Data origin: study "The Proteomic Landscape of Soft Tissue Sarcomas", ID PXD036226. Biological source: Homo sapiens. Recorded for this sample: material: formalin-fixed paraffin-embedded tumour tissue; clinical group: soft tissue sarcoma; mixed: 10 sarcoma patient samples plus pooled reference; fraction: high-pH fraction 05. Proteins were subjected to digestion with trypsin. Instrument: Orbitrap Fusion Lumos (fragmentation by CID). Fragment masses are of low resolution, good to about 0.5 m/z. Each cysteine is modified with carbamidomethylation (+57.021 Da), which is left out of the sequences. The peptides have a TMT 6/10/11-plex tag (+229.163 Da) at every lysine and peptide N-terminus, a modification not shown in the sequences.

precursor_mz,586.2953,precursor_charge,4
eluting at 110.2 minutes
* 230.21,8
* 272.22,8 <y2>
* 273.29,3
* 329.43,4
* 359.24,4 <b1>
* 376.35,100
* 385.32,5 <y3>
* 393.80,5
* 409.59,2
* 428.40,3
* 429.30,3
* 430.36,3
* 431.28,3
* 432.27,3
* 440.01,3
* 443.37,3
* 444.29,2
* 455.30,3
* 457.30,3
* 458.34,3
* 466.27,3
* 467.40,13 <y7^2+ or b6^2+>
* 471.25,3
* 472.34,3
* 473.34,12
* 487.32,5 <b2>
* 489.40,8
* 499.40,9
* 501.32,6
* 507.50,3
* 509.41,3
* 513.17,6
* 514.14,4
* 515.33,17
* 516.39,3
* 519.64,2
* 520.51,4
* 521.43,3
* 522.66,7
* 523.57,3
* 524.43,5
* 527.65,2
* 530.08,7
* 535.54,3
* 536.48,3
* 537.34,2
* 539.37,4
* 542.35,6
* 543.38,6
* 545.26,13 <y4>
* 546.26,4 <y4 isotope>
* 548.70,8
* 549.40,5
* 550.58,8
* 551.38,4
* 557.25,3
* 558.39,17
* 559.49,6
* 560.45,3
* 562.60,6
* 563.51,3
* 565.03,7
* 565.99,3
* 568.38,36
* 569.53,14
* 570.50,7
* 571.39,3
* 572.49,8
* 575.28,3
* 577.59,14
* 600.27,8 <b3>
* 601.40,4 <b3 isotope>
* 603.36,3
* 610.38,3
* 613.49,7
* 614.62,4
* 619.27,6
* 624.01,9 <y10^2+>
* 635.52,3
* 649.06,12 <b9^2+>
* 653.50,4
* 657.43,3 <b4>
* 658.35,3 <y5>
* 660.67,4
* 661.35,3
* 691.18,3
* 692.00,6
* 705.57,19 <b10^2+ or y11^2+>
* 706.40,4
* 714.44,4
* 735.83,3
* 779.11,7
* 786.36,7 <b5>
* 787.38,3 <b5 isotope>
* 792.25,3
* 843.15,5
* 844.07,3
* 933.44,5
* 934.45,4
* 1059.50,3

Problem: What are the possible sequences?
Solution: EQLGEFYEALDCLCIPR
Assignment confidence: high

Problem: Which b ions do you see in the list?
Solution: b1, b2, b3, b4, b5 and b9.

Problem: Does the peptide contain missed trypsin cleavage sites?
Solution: Missed sites: 0.

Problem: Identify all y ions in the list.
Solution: y2, y3, y4, y5 and y10.

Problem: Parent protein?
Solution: Alpha-1-acid glycoprotein 2 (ORM2, P19652), residues 154 to 170.